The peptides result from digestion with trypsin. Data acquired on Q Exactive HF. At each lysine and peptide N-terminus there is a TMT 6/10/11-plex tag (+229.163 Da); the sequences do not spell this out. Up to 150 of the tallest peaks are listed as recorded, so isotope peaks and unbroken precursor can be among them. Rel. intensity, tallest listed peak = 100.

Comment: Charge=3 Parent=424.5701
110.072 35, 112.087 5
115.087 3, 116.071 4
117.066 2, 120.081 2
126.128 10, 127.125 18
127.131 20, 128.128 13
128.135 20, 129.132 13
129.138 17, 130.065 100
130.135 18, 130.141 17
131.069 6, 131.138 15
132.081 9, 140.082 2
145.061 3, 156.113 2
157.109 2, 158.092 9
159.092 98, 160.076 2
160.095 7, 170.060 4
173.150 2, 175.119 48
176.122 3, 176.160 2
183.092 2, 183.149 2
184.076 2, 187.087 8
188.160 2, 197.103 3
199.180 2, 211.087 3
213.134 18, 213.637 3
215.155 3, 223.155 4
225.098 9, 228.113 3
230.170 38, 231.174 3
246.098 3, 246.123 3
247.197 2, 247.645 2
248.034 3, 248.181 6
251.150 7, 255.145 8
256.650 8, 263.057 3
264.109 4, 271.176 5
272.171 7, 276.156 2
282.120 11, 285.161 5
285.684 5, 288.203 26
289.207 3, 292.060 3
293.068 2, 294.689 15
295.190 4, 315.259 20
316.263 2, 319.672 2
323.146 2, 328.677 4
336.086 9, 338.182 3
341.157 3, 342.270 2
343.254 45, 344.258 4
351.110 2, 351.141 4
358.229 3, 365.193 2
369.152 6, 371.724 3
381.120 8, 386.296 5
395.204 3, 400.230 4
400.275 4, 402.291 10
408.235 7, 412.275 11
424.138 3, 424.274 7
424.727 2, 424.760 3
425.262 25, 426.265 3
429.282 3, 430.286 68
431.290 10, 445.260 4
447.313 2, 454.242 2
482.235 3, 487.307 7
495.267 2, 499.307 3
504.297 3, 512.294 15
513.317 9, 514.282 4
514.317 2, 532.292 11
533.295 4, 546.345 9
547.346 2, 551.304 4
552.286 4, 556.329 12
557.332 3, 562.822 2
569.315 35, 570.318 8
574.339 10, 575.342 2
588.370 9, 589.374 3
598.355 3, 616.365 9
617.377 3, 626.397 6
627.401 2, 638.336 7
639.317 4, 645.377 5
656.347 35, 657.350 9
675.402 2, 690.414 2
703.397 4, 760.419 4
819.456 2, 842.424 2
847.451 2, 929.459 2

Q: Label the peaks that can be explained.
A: immonium H = 110.072 | immonium R-NH3 = 112.087 | int SG-CO = 117.066 | tag reporter = 126.128 | tag reporter = 127.125 | tag reporter = 127.131 | tag reporter = 128.128 | tag reporter = 128.135 | tag reporter = 129.132 | tag reporter = 129.138 | tag reporter = 130.135 | tag reporter = 130.141 | tag reporter = 131.138 | int SG = 145.061 | y1-H2O = 157.109 | y1-NH3 = 158.092 | immonium W = 159.092 | immonium W M+1 = 160.095 | y1 = 175.119 | y1 M+1 = 176.122 | int SH-CO = 197.103 | y3++ = 213.134 | y3++ M+1 = 213.637 | int HL-CO = 223.155 | int SH = 225.098 | whole tag = 230.170 | whole tag M+1 = 231.174 | y4-H2O++ = 247.645 | int HL = 251.150 | y4++ = 256.650 | int GSH-H2O = 264.109 | y2-NH3 = 271.176 | y5-H2O++ = 276.156 | int GSH = 282.120 | y5++ = 285.161 | y2 = 288.203 | y2 M+1 = 289.207 | a1 = 315.259 | a1 M+1 = 316.263 | y6-H2O++ = 319.672 | y6++ = 328.677 | int SHL = 338.182 | b1 = 343.254 | b1 M+1 = 344.258 | int SGSH = 369.152 | int GSHL = 395.204 | a2 = 402.291 | y3-NH3 = 408.235 | b2-H2O = 412.275 | b2 = 430.286 | b2 M+1 = 431.290 | y4-NH3 = 495.267 | y4 = 512.294 | y5-H2O = 551.304 | y5-NH3 = 552.286 | y5 = 569.315 | y5 M+1 = 570.318 | a3 = 588.370 | a3 M+1 = 589.374 | b3-H2O = 598.355 | b3 = 616.365 | b3 M+1 = 617.377 | y6-H2O = 638.336 | y6-NH3 = 639.317 | y6 = 656.347 | y6 M+1 = 657.350 | a4 = 675.402 | b4 = 703.397 | b5 = 760.419 | a6 = 819.456 | y7 = 842.424 | b6 = 847.451 | y8 = 929.459

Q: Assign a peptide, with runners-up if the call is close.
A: ISWSGSHLR [0.99]

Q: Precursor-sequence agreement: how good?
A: The error is -7.9 ppm, given a calculated m/z of 424.5734.